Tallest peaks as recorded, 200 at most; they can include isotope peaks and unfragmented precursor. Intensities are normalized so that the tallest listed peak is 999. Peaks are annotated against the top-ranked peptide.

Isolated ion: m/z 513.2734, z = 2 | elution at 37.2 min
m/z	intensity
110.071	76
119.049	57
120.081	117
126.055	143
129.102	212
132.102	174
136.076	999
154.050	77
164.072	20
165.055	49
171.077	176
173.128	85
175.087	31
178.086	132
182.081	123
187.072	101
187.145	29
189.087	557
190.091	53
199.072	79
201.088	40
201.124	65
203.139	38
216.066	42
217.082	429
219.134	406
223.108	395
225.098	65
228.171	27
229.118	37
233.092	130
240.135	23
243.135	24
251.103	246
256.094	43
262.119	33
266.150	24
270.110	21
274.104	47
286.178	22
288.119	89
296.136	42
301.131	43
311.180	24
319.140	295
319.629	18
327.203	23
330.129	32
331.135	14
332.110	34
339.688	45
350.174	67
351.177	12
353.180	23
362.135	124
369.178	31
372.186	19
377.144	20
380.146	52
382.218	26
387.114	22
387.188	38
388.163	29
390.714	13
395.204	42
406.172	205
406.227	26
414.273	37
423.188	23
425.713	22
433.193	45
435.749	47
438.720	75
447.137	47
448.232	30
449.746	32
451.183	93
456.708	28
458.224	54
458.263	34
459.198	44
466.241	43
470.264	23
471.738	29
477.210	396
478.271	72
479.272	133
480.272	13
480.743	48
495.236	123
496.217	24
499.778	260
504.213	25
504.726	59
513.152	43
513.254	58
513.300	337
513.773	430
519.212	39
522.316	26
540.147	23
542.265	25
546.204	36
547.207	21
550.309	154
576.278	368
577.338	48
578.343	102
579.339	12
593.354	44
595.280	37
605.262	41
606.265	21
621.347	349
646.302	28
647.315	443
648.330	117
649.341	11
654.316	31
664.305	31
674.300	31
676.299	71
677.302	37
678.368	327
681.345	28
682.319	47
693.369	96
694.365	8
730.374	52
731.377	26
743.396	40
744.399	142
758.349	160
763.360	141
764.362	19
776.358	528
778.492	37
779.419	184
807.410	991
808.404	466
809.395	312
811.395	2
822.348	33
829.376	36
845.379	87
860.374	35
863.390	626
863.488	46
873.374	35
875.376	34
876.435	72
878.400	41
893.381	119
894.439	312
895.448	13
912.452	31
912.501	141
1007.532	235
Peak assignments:
ion	m/z
y1 +L	132.102
y2 +S	219.134
b3 +GPR	311.180
b4 +A	382.218
b5 +P	479.272
b6 +A	550.309
b7 +A	621.347
b8 +G	678.368
b8^2	339.688
b9 +E	807.410
b10 +S	894.439
y2-H2O	201.124
y4-H2O	387.188
y5-H2O	458.224
b9-H2O^2	395.204
b10-H2O	876.435
b10-H2O^2	438.720
a6	522.316
a7	593.354
a9	779.419
internal-APA	240.135
internal-GES-H2O	256.094
internal-GES	274.104
b5 iso1	480.272
b10 iso1	895.448
First choice: GPRAPAAGESL
Confidence in the match: 99%
Chemical formula: C43H72N14O15; Matched intensity: 21%; Bonds covered: 8 of 10; From protein: TBC1 domain family member 10A (TBC1D10A, Q9BXI6); Order not shown by the fragments: G1-R3
Probable second peptide in the scan: SEDDVKM[Oxidation]AL [z=2] - y2 203.139, b2 217.082, b3 332.110, y3 350.174, b4 447.137, y4 478.271, b5 546.204, y5 577.338, b6 674.300

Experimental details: The sample under study is from Homo sapiens. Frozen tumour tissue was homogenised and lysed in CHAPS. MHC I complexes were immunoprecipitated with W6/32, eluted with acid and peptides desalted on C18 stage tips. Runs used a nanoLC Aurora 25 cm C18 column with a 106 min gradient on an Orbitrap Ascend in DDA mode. The spectra come from peptides that were not subjected to protease digestion. What were the spectra measured on? Orbitrap Ascend.